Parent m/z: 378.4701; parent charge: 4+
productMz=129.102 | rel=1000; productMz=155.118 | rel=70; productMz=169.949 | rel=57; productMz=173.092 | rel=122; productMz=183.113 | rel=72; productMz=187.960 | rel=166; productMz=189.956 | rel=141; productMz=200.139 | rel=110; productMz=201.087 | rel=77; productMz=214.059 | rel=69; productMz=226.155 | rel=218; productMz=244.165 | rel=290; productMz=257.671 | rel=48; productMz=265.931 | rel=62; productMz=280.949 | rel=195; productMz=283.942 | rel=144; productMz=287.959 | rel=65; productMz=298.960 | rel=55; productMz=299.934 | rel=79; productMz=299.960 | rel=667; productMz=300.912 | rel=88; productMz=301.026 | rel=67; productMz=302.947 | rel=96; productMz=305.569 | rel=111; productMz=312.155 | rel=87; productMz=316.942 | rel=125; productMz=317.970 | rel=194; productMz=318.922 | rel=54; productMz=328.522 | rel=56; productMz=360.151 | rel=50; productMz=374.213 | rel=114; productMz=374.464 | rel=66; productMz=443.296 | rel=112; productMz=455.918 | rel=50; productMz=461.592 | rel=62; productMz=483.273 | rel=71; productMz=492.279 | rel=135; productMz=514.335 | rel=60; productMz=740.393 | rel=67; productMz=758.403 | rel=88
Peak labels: 129.10 (y1-H2O) | 244.17 (y2) | 226.16 (y2-H2O) | 492.28 (y9²⁺) | 374.21 (precursor-NH3⁴⁺) | 443.30 (y4) | 200.14 (b2) | 758.40 (y7) | 312.16 (b3-NH3) | 183.11 (b2-NH3) | 483.27 (y9-H2O²⁺) | 740.39 (y7-H2O) | 374.46 (precursor-NH3⁴⁺ M+1) | 461.59 (y13³⁺) | 514.34 (y5) | 328.52 (y9³⁺) | 257.67 (y5²⁺)
Top hit: KAEAKPKDEAAKPK, 99%
Modified residues: none | Molecular formula: C66H115N19O21 | Calculated mass: 1509.8515 Da | Cleavages seen: 7 of 13 | Protein: Titin (Ttn, A2ASS6) | Protein positions: 12846-12859

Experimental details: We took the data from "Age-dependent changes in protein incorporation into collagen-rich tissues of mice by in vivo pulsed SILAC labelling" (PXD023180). Sample organism: Mus musculus. Conditions of this sample: treatment: pulsed SILAC heavy lysine diet. The peptides come from proteins digested with trypsin. Fragmentation = HCD.